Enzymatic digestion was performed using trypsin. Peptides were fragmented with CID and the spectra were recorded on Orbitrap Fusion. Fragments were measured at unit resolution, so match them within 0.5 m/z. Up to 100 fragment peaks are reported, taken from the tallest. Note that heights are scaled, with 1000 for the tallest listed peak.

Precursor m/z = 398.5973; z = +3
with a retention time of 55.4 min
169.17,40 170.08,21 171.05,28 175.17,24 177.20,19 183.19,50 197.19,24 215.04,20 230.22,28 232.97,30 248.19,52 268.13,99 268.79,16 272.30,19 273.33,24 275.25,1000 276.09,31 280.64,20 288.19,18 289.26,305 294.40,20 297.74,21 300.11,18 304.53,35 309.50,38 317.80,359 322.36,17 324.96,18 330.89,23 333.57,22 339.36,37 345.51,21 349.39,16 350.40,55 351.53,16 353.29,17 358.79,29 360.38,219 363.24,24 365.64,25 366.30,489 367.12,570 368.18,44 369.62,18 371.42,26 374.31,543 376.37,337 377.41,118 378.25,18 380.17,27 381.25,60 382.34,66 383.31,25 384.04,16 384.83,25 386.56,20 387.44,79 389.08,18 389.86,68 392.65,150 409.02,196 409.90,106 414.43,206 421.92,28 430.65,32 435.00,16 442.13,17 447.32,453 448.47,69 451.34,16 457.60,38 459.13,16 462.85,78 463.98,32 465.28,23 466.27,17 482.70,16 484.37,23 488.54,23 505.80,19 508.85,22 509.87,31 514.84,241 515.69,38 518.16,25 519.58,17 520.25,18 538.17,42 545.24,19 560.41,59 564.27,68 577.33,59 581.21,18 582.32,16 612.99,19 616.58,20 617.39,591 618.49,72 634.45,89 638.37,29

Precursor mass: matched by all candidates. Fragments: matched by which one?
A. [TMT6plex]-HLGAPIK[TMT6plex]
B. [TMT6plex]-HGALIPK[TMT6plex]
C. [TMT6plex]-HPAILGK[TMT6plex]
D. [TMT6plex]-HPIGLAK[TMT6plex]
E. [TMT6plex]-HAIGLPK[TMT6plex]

D, which is [TMT6plex]-HPIGLAK[TMT6plex].

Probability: 99%
Ion assignments: 376.37 -> y1; 447.32 -> y2; 560.41 -> y3; 617.39 -> y4; 414.43 -> y6++; 367.12 -> b1; 577.33 -> b3; 289.26 -> b3++; 634.45 -> b4; 317.80 -> b4++; 374.31 -> b5++; 392.65 -> prec-H2O+++; 368.18 -> b1 iso1; 377.41 -> y1 iso1; 448.47 -> y2 iso1; 618.49 -> y4 iso1